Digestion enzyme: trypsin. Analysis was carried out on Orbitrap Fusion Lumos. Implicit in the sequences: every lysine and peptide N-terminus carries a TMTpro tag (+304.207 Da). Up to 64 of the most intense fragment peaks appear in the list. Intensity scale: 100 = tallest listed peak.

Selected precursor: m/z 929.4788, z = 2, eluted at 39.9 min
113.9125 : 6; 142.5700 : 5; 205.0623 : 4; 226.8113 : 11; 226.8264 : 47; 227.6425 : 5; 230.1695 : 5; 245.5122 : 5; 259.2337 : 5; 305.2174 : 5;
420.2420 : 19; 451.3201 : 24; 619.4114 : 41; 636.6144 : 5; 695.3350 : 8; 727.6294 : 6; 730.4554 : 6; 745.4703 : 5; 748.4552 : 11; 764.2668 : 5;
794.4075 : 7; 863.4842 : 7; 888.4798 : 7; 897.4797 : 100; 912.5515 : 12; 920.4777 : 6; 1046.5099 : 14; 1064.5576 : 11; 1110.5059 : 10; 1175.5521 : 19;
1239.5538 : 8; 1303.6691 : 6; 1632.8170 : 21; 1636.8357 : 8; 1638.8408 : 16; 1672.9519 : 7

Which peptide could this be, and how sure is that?
1. DAGM[+15.9949]VNSDEPAK | high, 99%

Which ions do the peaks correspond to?
y1+ at 451.3201 | y3+ at 619.4114 | y4+ at 748.4552 | y5+ at 863.4842 | y7+ at 1064.5576 | b1+ at 420.2420 | b4+ at 695.3350 | b5+ at 794.4075 | b8+ at 1110.5059 | b9+ at 1239.5538 | b8-CH4SO+ at 1046.5099 | b9-CH4SO+ at 1175.5521 | p-CH4SO++ at 897.4797 | p-H2O++ at 920.4777 | intact tag at 305.2174